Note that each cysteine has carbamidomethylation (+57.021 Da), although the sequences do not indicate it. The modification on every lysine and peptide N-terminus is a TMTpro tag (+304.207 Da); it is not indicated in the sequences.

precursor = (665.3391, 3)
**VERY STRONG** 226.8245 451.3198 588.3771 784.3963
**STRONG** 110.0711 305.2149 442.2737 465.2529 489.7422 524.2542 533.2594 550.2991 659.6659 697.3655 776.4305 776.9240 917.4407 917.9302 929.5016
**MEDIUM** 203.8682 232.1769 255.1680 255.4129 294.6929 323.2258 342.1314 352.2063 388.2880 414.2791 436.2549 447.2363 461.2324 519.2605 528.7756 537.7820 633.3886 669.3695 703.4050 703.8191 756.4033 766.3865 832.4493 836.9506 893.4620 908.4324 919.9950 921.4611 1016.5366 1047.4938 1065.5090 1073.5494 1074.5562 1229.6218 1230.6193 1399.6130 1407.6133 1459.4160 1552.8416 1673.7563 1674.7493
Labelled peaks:
ion	m/z
y1	451.3198
b4	784.3963
y2	588.3771
y5	929.5016
y5^2+	465.2529
H immonium	110.0711
b6^2+	489.7422
b7^2+	533.2594
b2	550.2991
b3	697.3655
cleaved tag	305.2149
p-NH3^3+	659.6659
b7-H2O^2+	524.2542
b1	436.2549
b5^2+	461.2324
b4-H2O	766.3865
b10^2+	703.8191
y6	1016.5366
y2^2+	294.6929
a4	756.4033
b5	921.4611
y3	703.4050
y3^2+	352.2063
a3	669.3695
b7	1065.5090
y4	832.4493
y7 M+1	1074.5562
y7	1073.5494
a5	893.4620
b7-H2O	1047.4938
PED internal	342.1314
Matches:
1) MNFSHGSPEDHK | 0.99
Molecular formula: C74[13C]14H134N20[15N]4O26S | Mass error: -0.9 ppm

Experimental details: Digestion: trypsin. Analysis was carried out on Orbitrap Fusion Lumos.